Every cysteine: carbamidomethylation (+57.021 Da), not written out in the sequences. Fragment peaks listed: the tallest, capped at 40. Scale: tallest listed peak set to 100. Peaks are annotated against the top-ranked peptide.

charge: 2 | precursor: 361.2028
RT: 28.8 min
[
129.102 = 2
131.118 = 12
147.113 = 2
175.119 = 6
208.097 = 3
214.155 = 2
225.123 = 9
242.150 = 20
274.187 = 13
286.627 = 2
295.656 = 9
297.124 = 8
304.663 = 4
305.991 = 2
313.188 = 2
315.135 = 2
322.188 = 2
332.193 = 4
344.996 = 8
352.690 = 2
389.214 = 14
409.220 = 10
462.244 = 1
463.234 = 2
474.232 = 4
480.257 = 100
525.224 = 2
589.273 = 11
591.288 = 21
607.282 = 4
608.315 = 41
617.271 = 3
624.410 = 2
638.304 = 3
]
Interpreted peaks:
  175.12 y1 +R
  322.19 y2 +F
  409.22 y3 +S
  480.26 y4 +A
  608.32 y5 +Q
  304.66 y5(2+)
  242.15 b2 +LQ
  313.19 b3 +A
  462.24 y4-H2O
  463.23 y4-NH3
  591.29 y5-NH3
  295.66 y5-H2O(2+)
  225.12 b2-NH3
  214.16 a2
  352.69 precursor-NH3(2+)
Putative IDs:
1. LQASFR [low]
2. IQASFR [very low]
The sequence fits with Ile and with Leu.
Measured neutral mass: 720.391 Da

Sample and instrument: Sampled organism(s): Homo sapiens. Proteolysis was carried out with trypsin. Fragmentation method: HCD.